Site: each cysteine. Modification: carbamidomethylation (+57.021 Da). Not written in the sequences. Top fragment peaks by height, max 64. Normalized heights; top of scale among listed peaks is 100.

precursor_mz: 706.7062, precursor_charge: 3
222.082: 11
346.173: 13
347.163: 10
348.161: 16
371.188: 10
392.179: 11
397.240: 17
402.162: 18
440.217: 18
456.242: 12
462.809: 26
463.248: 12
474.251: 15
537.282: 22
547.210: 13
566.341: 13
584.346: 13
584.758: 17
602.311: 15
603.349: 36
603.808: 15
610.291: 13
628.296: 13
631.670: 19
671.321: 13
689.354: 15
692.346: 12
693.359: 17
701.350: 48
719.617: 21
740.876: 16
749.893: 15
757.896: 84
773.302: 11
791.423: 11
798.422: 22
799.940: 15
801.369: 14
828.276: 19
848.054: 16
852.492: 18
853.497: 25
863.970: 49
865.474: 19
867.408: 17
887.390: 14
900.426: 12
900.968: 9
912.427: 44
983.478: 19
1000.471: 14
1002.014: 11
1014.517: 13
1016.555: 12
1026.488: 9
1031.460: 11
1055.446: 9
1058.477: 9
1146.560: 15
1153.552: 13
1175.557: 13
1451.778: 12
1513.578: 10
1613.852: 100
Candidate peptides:
* DLYLVLQEEYHLKPETK [90%]
Modifications: none | Formula: C98H152N22O30 | Calculated mass: 2117.1045 Da | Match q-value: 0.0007 | Protein: Antiviral innate immune response receptor RIG-I (Rigi, Q6Q899) | Protein positions: 614-630 | Organism: Mus musculus | Stretches of unproven order: D1-Y3, Q7-Y10, H11-K13, P14-K17
What each peak is:
222.082: 11 (none)
346.173: 13 (none)
347.163: 10 (none)
348.161: 16 (none)
371.188: 10 (none)
392.179: 11 (b3)
397.240: 17 (none)
402.162: 18 (none)
440.217: 18 (none)
456.242: 12 (y4-18)
462.809: 26 (none)
463.248: 12 (none)
474.251: 15 (y4)
537.282: 22 (none)
547.210: 13 (none)
566.341: 13 (none)
584.346: 13 (y5-18)
584.758: 17 (none)
602.311: 15 (none)
603.349: 36 (none)
603.808: 15 (none)
610.291: 13 (none)
628.296: 13 (none)
631.670: 19 (none)
671.321: 13 (none)
689.354: 15 (none)
692.346: 12 (y11-18^2)
693.359: 17 (none)
701.350: 48 (y11^2)
719.617: 21 (none)
740.876: 16 (none)
749.893: 15 (b12-18^2)
757.896: 84 (y12^2)
773.302: 11 (none)
791.423: 11 (none)
798.422: 22 (y13-18^2)
799.940: 15 (none)
801.369: 14 (none)
828.276: 19 (none)
848.054: 16 (none)
852.492: 18 (y7)
853.497: 25 (none)
863.970: 49 (y14^2)
865.474: 19 (none)
867.408: 17 (none)
887.390: 14 (none)
900.426: 12 (none)
900.968: 9 (none)
912.427: 44 (none)
983.478: 19 (none)
1000.471: 14 (none)
1002.014: 11 (none)
1014.517: 13 (none)
1016.555: 12 (none)
1026.488: 9 (none)
1031.460: 11 (none)
1055.446: 9 (none)
1058.477: 9 (none)
1146.560: 15 (none)
1153.552: 13 (none)
1175.557: 13 (none)
1451.778: 12 (none)
1513.578: 10 (none)
1613.852: 100 (y13)

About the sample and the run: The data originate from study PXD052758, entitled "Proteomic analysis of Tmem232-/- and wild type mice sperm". Sample origin: Mus musculus. Protein digestion was performed with trypsin. Acquisition was done on timsTOF Pro. Processing: isotope clusters collapsed and converted to charge 1; other peaks left as measured.